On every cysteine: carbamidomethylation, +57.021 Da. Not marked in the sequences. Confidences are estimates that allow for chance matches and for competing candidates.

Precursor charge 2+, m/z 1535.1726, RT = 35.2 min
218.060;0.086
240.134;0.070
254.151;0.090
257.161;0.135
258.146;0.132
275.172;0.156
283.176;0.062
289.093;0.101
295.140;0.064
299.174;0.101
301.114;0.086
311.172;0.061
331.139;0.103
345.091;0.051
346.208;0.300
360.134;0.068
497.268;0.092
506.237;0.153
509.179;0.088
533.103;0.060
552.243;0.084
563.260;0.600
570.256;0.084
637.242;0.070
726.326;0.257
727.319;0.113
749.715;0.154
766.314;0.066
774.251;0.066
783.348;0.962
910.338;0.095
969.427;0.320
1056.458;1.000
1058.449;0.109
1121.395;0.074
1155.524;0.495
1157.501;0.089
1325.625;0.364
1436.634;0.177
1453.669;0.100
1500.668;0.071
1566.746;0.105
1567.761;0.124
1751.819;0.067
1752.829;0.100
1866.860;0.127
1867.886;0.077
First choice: SCQGDSGGPVVCNGQLQGIVSWGYGCAQK, probability 90%
PTMs: only the fixed ones | Formula: C127H197N39O44S3 | Theoretical neutral mass: 3068.3539 Da | Explained intensity: 76% | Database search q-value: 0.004 | Protein match: Trypsin (P00761) | Taxon: Sus scrofa | Measured neutral mass: 3068.331 Da | Order taken from the database: S1-N13, G14-Q15, G18-I19, Q28-K29
Fragment matches: [(1056.458, "y9"), (783.348, "y7"), (563.260, "y5"), (1155.524, "y10"), (1325.625, "y12"), (969.427, "y8"), (346.208, "y3"), (726.326, "y6"), (1436.634, "y13-NH3"), (275.172, "y2"), (506.237, "y4"), (257.161, "y2-H2O"), (258.146, "y2-NH3"), (1567.761, "y14 iso1"), (1566.746, "y14"), (331.139, "internal-SWG"), (1453.669, "y13"), (1752.829, "y16 iso1"), (254.151, "internal-GPV"), (301.114, "internal-QGD"), (218.060, "internal-GC"), (360.134, "internal-CAQ"), (1751.819, "y16"), (766.314, "y7-NH3"), (311.172, "internal-GGPV")]

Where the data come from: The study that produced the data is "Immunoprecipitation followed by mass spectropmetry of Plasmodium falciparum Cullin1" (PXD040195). The specimen is from Plasmodium falciparum 3D7. Experimental condition: material: parasite lysate (asexual erythrocytic stages); genotype: PfCullin-1 GFP knock-in; treatment: GFP-Trap immunoprecipitation; time: asynchronous culture; medium: RPMI 1640-albumax with human erythrocytes; extract: GFP-Trap eluate, in-gel tryptic digest. Digestion: trypsin. These are HCD spectra acquired on Q Exactive HF.